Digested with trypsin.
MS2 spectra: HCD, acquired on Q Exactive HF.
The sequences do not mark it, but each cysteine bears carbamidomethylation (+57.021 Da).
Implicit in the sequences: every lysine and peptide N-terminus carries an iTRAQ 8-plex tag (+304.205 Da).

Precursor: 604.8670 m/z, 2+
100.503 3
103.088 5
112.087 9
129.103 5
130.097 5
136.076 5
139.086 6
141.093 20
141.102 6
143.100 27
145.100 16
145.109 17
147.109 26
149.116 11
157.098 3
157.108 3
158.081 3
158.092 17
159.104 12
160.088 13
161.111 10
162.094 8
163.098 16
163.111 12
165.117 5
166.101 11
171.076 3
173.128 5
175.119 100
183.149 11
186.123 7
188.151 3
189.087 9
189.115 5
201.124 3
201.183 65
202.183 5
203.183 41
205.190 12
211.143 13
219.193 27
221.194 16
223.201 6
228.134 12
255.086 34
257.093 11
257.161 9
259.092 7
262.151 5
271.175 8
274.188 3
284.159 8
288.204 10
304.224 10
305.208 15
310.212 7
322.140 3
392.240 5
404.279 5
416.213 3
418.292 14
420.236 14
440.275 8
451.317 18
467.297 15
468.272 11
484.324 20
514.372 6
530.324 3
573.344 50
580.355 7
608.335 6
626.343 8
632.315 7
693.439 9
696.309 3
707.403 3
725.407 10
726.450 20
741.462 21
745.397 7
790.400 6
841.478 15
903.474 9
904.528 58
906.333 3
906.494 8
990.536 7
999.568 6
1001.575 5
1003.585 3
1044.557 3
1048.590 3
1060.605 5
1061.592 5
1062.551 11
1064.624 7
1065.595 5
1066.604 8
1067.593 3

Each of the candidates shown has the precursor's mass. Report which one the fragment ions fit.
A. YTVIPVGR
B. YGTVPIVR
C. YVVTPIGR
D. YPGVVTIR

Answer: B
Totals of matched b and y ions: 4 for A, 7 for B, 3 for C and 4 for D.

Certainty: secure
Fragment assignments: 175.119 y1 | 274.188 y2 | 484.324 y4 | 741.462 y7 | 468.272 b1 | 626.343 b3 | 725.407 b4 | 157.108 y1-H2O | 158.092 y1-NH3 | 257.161 y2-NH3 | 467.297 y4-NH3 | 608.335 b3-H2O | 707.403 b4-H2O | 112.087 imm. R-NH3 | 136.076 imm. Y